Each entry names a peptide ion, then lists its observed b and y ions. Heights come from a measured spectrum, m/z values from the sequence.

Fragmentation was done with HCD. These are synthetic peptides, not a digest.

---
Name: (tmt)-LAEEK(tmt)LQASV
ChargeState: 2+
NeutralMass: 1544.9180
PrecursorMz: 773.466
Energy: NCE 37
mz: [343.254, 414.291, 515.321, 543.334, 571.863, 635.892, 671.411, 672.377, 714.927, 874.556, 1003.599, 1132.641, 1203.678]
intensity: [390, 180, 360, 220, 340, 999, 569, 180, 290, 160, 80, 110, 190]
ann: ["b1+", "b2+", "b5++", "b3+", "b6++", "b7++", "b8++", "b4+", "b9++", "y6+", "y7+", "y8+", "y9+"]

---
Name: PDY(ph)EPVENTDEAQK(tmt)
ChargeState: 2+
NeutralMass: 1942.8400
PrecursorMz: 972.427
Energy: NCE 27
mz: [213.087, 376.276, 456.117, 504.334, 575.371, 585.159, 680.351, 682.212, 704.414, 781.280, 819.441, 920.489, 1034.532, 1163.574, 1240.441, 1359.695, 1369.483]
intensity: [50, 170, 210, 120, 150, 999, 170, 90, 120, 250, 140, 160, 270, 370, 70, 699, 50]
ann: ["b2+", "y1+", "b3+", "y2+", "y3+", "b4+", "y10++", "b5+", "y4+", "b6+", "y5+", "y6+", "y7+", "y8+", "b10+", "y10+", "b11+"]

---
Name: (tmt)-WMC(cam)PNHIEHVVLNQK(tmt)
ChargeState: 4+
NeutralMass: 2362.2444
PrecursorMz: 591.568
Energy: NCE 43
mz: [376.276, 416.250, 504.334, 528.241, 547.290, 584.783, 618.377, 649.305, 707.321, 717.834, 731.461, 816.902, 830.530, 918.416, 1055.475, 1168.559, 1297.602]
intensity: [579, 180, 310, 999, 240, 230, 470, 839, 320, 330, 240, 30, 70, 509, 160, 60, 90]
ann: ["y1+", "b1+", "y2+", "b6++", "b2+", "b7++", "y3+", "b8++", "b3+", "b9++", "y4+", "b11++", "y5+", "b5+", "b6+", "b7+", "b8+"]

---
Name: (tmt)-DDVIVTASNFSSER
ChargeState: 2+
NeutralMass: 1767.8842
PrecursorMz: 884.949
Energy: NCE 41
mz: [175.119, 304.162, 345.197, 391.194, 460.224, 478.226, 559.292, 625.294, 672.377, 739.337, 771.445, 826.369, 872.493, 897.406, 943.530, 998.454, 1030.562, 1097.522, 1144.605, 1210.606, 1291.673, 1309.675, 1424.702, 1594.780]
intensity: [320, 30, 200, 40, 999, 40, 480, 60, 460, 20, 240, 70, 80, 70, 40, 140, 40, 150, 20, 140, 30, 160, 90, 20]
ann: ["y1+", "y2+", "b1+", "y3+", "b2+", "y4+", "b3+", "y5+", "b4+", "y6+", "b5+", "y7+", "b6+", "y8+", "b7+", "y9+", "b8+", "y10+", "b9+", "y11+", "b10+", "y12+", "y13+", "b13+"]

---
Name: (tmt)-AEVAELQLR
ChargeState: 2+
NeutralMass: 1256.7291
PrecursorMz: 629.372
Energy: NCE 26
mz: [175.119, 288.203, 301.207, 416.262, 430.250, 529.346, 600.355, 658.388, 729.398, 828.494, 842.482, 957.536, 970.541, 1083.625]
intensity: [420, 40, 190, 20, 310, 599, 170, 40, 999, 260, 320, 260, 420, 240]
ann: ["y1+", "y2+", "b1+", "y3+", "b2+", "y4+", "b4+", "y5+", "b5+", "y7+", "b6+", "y8+", "b7+", "b8+"]

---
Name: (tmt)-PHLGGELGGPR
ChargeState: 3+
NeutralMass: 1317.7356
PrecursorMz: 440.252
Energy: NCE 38
mz: [175.119, 232.645, 272.172, 289.187, 317.697, 327.223, 329.193, 346.208, 386.215, 410.729, 464.282, 499.299, 577.366, 628.341, 634.387, 685.363, 691.409, 742.384, 820.451, 855.468]
intensity: [70, 340, 30, 50, 130, 40, 60, 140, 440, 130, 999, 260, 40, 50, 30, 150, 40, 519, 50, 60]
ann: ["y1+", "b2++", "y2+", "b3++", "b4++", "b1+", "y3+", "b5++", "y4+", "b6++", "b2+", "y5+", "b3+", "y6+", "b4+", "y7+", "b5+", "y8+", "b6+", "y9+"]

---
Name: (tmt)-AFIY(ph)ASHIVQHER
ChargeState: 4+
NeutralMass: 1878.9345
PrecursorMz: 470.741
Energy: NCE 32
mz: [175.119, 221.114, 285.143, 301.207, 304.162, 306.835, 334.677, 335.846, 359.525, 391.219, 440.535, 441.220, 448.276, 459.749, 478.229, 503.265, 538.783, 550.262, 561.360, 569.279, 606.804, 656.339, 660.298, 668.347, 716.840, 720.368, 781.432, 804.389, 875.427, 962.459]
intensity: [130, 70, 20, 360, 130, 40, 20, 60, 20, 60, 50, 270, 999, 210, 80, 220, 220, 160, 470, 170, 130, 70, 549, 300, 40, 30, 200, 70, 30, 30]
ann: ["y1+", "y3++", "y4++", "b1+", "y2+", "y7+++", "y5++", "y8+++", "y9+++", "y6++", "y10+++", "y3+", "b2+", "y7++", "y11+++", "y8++", "y9++", "b7++", "b3+", "y4+", "b8++", "b9++", "y10++", "y5+", "y11++", "b10++", "y6+", "b4+", "b5+", "b6+"]

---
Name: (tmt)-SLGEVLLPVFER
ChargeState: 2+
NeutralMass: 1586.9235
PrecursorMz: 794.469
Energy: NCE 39
mz: [175.119, 304.162, 317.202, 430.286, 451.230, 487.308, 550.298, 616.350, 647.351, 715.419, 760.435, 828.503, 873.519, 941.587, 972.588, 1038.640, 1101.630, 1137.708, 1158.652, 1271.736, 1284.776, 1413.819]
intensity: [809, 80, 729, 290, 100, 180, 30, 759, 440, 829, 180, 999, 210, 639, 260, 20, 60, 50, 320, 220, 10, 70]
ann: ["y1+", "y2+", "b1+", "b2+", "y3+", "b3+", "y4+", "b4+", "y5+", "b5+", "y6+", "b6+", "y7+", "b7+", "y8+", "b8+", "y9+", "b9+", "y10+", "y11+", "b10+", "b11+"]

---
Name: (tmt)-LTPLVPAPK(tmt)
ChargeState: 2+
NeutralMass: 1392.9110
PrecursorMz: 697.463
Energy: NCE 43
mz: [343.254, 376.276, 444.302, 473.328, 541.355, 544.366, 641.418, 654.439, 740.487, 753.507, 921.597, 950.624]
intensity: [430, 100, 360, 999, 20, 80, 549, 260, 50, 140, 20, 40]
ann: ["b1+", "y1+", "b2+", "y2+", "b3+", "y3+", "y4+", "b4+", "y5+", "b5+", "b7+", "y7+"]

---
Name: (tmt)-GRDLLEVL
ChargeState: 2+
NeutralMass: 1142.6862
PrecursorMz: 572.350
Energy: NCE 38
mz: [132.102, 231.170, 336.206, 392.748, 457.269, 506.803, 558.320, 671.404, 784.488, 913.530, 1012.599]
intensity: [70, 80, 60, 110, 999, 210, 50, 10, 30, 130, 20]
ann: ["y1+", "y2+", "b4++", "b5++", "b6++", "b7++", "b3+", "b4+", "b5+", "b6+", "b7+"]

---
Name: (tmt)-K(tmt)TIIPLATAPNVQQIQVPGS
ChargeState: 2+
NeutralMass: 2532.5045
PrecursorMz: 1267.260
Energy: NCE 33
mz: [260.124, 359.193, 587.428, 688.476, 790.003, 801.560, 839.537, 903.566, 914.644, 967.596, 1011.697, 1024.138, 1088.167, 1124.781, 1137.701, 1195.818, 1296.865, 1367.903, 1578.998, 1678.067]
intensity: [350, 100, 100, 80, 300, 280, 410, 410, 999, 599, 20, 340, 240, 180, 120, 230, 240, 749, 50, 50]
ann: ["y3+", "y4+", "b1+", "b2+", "b11++", "b3+", "b12++", "b13++", "b4+", "b14++", "b5+", "b15++", "b16++", "b6+", "b17++", "b7+", "b8+", "b9+", "b11+", "b12+"]

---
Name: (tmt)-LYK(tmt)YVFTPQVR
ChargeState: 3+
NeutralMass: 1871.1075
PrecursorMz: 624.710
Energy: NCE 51
mz: [175.119, 274.187, 343.254, 402.246, 432.291, 499.299, 506.318, 513.823, 563.357, 600.346, 636.891, 687.415, 747.415, 846.483, 863.576, 1009.547, 1026.639, 1125.707]
intensity: [999, 160, 769, 50, 709, 480, 390, 799, 400, 100, 90, 40, 140, 100, 70, 120, 50, 20]
ann: ["y1+", "y2+", "b1+", "y3+", "b3++", "y4+", "b2+", "b4++", "b5++", "y5+", "b6++", "b7++", "y6+", "y7+", "b3+", "y8+", "b4+", "b5+"]